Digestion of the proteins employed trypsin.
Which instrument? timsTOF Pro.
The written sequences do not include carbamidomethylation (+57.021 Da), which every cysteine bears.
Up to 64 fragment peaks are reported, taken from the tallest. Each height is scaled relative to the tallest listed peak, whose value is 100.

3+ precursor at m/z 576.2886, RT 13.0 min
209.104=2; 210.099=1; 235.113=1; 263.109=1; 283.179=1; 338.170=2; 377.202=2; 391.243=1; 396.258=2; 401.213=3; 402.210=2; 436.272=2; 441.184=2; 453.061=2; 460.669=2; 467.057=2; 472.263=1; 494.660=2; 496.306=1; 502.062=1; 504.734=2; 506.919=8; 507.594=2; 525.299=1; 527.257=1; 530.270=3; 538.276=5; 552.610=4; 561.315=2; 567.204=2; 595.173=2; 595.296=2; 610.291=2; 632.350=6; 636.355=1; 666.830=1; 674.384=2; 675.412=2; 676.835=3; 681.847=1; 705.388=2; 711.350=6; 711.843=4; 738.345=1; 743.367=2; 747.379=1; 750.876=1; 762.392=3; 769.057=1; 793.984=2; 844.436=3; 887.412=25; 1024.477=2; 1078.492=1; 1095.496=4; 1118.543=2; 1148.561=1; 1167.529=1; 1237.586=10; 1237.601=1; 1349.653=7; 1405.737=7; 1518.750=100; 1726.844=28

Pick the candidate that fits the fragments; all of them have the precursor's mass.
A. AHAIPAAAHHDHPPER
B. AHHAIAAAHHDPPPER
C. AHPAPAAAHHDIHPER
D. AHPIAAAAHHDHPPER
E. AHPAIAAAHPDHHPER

E; AHPAIAAAHPDHHPER.

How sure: firm
Marked peaks:
1518.750 → y(14)
1726.844 → p
887.412 → y(7)
1237.586 → y(11)
711.350 → y(13)++
632.350 → b(7)
538.276 → y(4)
1095.496 → y(9)
552.610 → y(15)+++
401.213 → y(3)
209.104 → b(2)
595.296 → b(12)++
1024.477 → y(8)
561.315 → b(6)
610.291 → y(11)-H2O++
338.170 → y(5)++
666.830 → y(12)-H2O++
472.263 → b(5)-H2O
1078.492 → y(9)-NH3
750.876 → y(14)-H2O++